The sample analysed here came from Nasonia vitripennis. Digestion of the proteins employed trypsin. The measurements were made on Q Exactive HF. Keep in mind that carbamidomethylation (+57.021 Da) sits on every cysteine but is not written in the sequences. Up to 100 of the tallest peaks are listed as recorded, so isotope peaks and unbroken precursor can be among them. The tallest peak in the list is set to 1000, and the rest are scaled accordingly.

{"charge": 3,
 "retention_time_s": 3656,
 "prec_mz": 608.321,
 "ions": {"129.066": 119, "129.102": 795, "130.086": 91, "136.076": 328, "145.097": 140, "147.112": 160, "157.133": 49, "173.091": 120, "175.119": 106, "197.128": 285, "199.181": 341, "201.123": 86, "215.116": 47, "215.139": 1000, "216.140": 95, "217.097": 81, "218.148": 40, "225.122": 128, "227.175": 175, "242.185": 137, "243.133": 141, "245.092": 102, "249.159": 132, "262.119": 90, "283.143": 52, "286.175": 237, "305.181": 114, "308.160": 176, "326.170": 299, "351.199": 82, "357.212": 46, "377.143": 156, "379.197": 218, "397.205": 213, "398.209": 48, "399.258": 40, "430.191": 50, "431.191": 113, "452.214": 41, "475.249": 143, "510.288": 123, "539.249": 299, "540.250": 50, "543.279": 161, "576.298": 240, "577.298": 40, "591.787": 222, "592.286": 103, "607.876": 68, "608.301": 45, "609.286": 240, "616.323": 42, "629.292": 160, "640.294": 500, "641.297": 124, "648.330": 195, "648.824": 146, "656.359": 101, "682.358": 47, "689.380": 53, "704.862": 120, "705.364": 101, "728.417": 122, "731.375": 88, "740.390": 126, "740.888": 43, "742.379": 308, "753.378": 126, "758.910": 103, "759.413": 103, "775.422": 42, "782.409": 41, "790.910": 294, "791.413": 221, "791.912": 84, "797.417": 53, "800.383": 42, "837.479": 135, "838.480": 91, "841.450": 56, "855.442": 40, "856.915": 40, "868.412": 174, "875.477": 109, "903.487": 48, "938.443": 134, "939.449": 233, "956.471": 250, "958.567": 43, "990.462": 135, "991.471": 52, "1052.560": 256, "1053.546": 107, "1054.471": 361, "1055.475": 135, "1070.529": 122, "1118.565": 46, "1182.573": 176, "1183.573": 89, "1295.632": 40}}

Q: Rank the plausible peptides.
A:
* EITAILKDADLTSM(ox)SAK | 99%

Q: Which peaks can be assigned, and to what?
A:
- 147.112: y1
- 218.148: y2
- 305.181: y3
- 452.214: y4
- 539.249: y5
- 640.294: y6
- 753.378: y7
- 868.412: y8
- 939.449: y9
- 1054.471: y10
- 1182.573: y11
- 591.787: y11++
- 1295.632: y12
- 648.330: y12++
- 704.862: y13++
- 740.390: y14++
- 790.910: y15++
- 243.133: b2
- 129.102: y1-H2O
- 130.086: y1-NH3
- 201.123: y2-NH3
- 475.249: y5-CH4SO
- 576.298: y6-CH4SO
- 689.380: y7-CH4SO
- 1118.565: y11-CH4SO
- 731.375: y14-H2O++
- 758.910: y15-CH4SO++
- 782.409: y15-NH3++
- 225.122: b2-H2O
- 326.170: b3-H2O
- 397.205: b4-H2O
- 510.288: b5-H2O
- 1052.560: b10-H2O
- 1053.546: b10-NH3
- 215.139: a2
- 145.097: int. TA-CO
- 173.091: int. TA
- 199.181: int. IL-CO
- 227.175: int. IL
- 242.185: int. LK
- 286.175: int. ITA
- 357.212: int. LKD
- 399.258: int. ITAI
- 430.191: int. KDAD
- 216.140: a2 M+1
- 398.209: b4-H2O M+1
- 540.250: y5 M+1
- 577.298: y6-CH4SO M+1
- 592.286: y11++ M+1
- 641.297: y6 M+1
- 705.364: y13++ M+1
- 740.888: y14++ M+1
- 759.413: y15-CH4SO++ M+1
- 791.413: y15++ M+1
- 791.912: y15++ M+2
- 1055.475: y10 M+1
- 1183.573: y11 M+1